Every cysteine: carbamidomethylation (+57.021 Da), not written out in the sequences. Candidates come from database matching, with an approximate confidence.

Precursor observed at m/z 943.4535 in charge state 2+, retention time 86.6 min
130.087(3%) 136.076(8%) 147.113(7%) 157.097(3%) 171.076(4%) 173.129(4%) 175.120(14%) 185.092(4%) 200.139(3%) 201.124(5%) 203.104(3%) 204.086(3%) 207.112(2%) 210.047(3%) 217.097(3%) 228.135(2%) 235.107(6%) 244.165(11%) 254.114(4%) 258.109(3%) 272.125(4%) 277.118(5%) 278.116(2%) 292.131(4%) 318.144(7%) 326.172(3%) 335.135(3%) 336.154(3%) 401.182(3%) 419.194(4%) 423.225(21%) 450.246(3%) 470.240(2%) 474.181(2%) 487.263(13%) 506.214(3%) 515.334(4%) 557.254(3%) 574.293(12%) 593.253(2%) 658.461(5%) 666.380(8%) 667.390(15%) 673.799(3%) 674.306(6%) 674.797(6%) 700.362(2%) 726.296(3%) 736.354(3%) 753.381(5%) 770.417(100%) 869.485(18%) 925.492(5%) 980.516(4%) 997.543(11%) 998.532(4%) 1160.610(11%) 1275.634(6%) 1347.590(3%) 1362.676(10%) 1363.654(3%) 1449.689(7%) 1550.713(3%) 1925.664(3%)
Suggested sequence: FSTTSSDYQVPVSPQSR
Match confidence: 0.99
Mods: none
Formula: C81H124N22O30
Mass error: +3.8 ppm
Bond coverage: 12 of 16
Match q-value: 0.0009
From protein: Wsv136 (C38H2.3, Q7YX56)
Protein positions: 51-67
Precursor neutral mass: 1884.892 Da
Order not shown by the fragments: F1-S2, P11-V12, P14-S16
Annotated peaks: 770.417 [y7], 869.485 [y8], 175.120 [y1], 487.263 [y4], 574.293 [y5], 997.543 [y9], 1160.610 [y10], 1362.676 [y12], 136.076 [Imm-Y], 318.144 [b3-H2O], 1449.689 [y13], 235.107 [b2], 1275.634 [y11], 753.381 [y7-NH3], 185.092 [SP internal], 292.131 [YQ internal], 419.194 [b4-H2O], 980.516 [y9-NH3], 200.139 [QV-CO internal], 726.296 [b7], 336.154 [b3], 217.097 [b2-H2O], 203.104 [TT internal], 157.097 [SP-CO internal], 207.112 [a2], 228.135 [QV internal], 593.253 [b6-H2O], 470.240 [y4-NH3]

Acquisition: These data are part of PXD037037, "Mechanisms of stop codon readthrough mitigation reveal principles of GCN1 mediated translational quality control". Organisms in this study: Caenorhabditis elegans and Homo sapiens. Cleaved with trypsin. Instrument: Q Exactive HF; fragmentation: HCD.